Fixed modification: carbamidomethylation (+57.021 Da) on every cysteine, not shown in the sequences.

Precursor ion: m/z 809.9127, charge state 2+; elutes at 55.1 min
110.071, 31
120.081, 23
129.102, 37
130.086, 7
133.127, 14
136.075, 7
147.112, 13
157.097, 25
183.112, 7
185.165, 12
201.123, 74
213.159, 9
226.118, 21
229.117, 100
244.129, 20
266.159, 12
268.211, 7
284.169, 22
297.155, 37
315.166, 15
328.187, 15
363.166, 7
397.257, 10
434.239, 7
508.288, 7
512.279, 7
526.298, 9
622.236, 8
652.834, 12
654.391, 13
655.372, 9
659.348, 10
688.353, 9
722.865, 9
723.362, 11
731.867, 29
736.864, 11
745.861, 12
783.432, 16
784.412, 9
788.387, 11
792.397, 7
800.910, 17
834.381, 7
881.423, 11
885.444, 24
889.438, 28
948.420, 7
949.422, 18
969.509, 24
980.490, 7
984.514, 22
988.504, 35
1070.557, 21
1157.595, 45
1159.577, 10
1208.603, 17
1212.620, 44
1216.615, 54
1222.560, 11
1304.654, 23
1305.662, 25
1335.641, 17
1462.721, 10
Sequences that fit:
1) GVSAFSTWEKELHK (confidence 0.99)
Elemental formula: C74H111N19O22; Monoisotopic mass: 1617.8151 Da; Error: -2.6 ppm; Cleavages seen: 12 of 13; Observed mass: 1617.811 Da; Residues whose order the peaks leave open: G1-V2
Marked peaks: 110.071 [H immonium] | 120.081 [F immonium] | 129.102 [a2] | 130.086 [y1-NH3] | 147.112 [y1] | 157.097 [b2] | 226.118 [b3-H2O] | 244.129 [b3] | 266.159 [y2-H2O] | 284.169 [y2] | 297.155 [b4-H2O] | 315.166 [b4] | 397.257 [y3] | 508.288 [y4-H2O] | 526.298 [y4] | 652.834 [y10^2+] | 654.391 [y5] | 688.353 [y11^2+] | 722.865 [y12-H2O^2+] | 723.362 [y12-NH3^2+] | 731.867 [y12^2+] | 736.864 [b13^2+] | 783.432 [y6] | 800.910 [p-H2O^2+] | 969.509 [y7] | 1070.557 [y8] | 1157.595 [y9] | 1222.560 [b11] | 1304.654 [y10] | 1305.662 [y10 isotope] | 1335.641 [b12] | 1462.721 [y12]

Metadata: Organism of origin: Homo sapiens. Sample details: extract: whole proteome; method: triplex SILAC (light/medium/heavy), basic reversed-phase fractionation, Q Exactive; silac mix: light lenalidomide 1 uM, medium lenalidomide 10 uM, heavy DMSO; fraction: 09. Digestion protease: trypsin. The method of fragmentation was HCD.